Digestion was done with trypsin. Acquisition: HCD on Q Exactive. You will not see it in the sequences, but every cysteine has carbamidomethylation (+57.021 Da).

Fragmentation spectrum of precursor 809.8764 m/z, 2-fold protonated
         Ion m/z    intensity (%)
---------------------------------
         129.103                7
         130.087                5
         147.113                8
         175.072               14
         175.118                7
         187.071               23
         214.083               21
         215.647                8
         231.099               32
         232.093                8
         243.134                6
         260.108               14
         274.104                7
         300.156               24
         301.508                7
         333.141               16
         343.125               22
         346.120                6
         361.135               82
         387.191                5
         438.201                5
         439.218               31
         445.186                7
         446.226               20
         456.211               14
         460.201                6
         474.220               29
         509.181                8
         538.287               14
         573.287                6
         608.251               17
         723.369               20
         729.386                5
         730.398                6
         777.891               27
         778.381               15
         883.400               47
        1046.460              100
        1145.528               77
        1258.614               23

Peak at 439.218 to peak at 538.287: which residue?
Measured gap 99.069 versus residue mass 99.068: a match to valine (V).

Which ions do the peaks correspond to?
y1: 147.113
y3: 439.218
y4: 538.287
y6: 723.369
y7: 883.400
y8: 1046.460
y9: 1145.528
y10: 1258.614
b2: 175.072
b3: 232.093
b4: 361.135
b5: 474.220
b6: 573.287
y1-H2O: 129.103
y1-NH3: 130.087
b3-H2O: 214.083
b4-H2O: 343.125
b5-H2O: 456.211
a4: 333.141
a5: 446.226
internal-GE: 187.071
internal-EI: 243.134
internal-SGE: 274.104
internal-GEI: 300.156
internal-CGQ: 346.120
internal-SGEI: 387.191
internal-CGQV: 445.186
internal-YCGQ: 509.181

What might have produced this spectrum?
SSGEIVYCGQVYEK [secure, 99%]

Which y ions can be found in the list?
y1, y3, y4, y6, y7, y8, y9 and y10.